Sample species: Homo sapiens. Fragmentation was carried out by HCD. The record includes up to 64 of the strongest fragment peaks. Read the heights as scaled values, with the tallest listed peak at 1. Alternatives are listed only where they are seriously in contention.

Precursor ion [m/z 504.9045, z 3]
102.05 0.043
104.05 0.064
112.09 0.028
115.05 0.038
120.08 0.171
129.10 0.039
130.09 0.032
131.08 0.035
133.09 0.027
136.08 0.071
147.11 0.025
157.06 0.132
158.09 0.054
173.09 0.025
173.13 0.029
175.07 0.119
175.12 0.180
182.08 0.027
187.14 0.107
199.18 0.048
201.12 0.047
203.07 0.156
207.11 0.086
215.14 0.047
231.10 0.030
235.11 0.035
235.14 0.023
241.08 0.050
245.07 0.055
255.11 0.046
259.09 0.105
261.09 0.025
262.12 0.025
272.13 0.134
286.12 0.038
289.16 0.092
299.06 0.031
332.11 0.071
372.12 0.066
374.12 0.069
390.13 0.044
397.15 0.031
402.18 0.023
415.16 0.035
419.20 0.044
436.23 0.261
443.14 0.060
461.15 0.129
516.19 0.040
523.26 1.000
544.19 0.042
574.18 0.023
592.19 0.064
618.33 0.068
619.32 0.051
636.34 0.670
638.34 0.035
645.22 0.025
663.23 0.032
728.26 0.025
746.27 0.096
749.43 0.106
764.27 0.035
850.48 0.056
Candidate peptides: {"SDEEMATILSFNR": "very strong, 99%"}
Mods: none | Chemical formula: C63H101N17O24S | Calculated monoisotopic mass: 1511.6926 Da | Mass error: -0.6 ppm | Intensity explained: 85% | Order not shown by the fragments: S1-D2
Peak labels:
* 523.26 = y4
* 636.34 = y5
* 436.23 = y3
* 175.12 = y1
* 120.08 = F immonium
* 203.07 = b2
* 272.13 = y2-NH3
* 461.15 = b4
* 175.07 = a2
* 187.14 = int TI-CO
* 749.43 = y6
* 259.09 = int EE
* 746.27 = b7-H2O
* 289.16 = y2
* 207.11 = int SF-CO
* 332.11 = b3
* 374.12 = int DEE
* 618.33 = y5-H2O
* 372.12 = int EEM-H2O
* 104.05 = M immonium
* 592.19 = b5
* 443.14 = b4-H2O
* 850.48 = y7
* 245.07 = int DE
* 158.09 = y1-NH3
* 619.32 = y5-NH3
* 241.08 = int EE-H2O
* 201.12 = int LS
* 215.14 = int TI
* 419.20 = y3-NH3
* 390.13 = int EEM
* 102.05 = E immonium
* 764.27 = b7
* 235.11 = int SF
* 663.23 = b6
* 231.10 = int EE-CO
* 173.13 = int LS-CO
* 112.09 = R-NH3 immonium
* 173.09 = int AT
* 261.09 = int EM
* 262.12 = int FN
* 645.22 = b6-H2O
* 574.18 = b5-H2O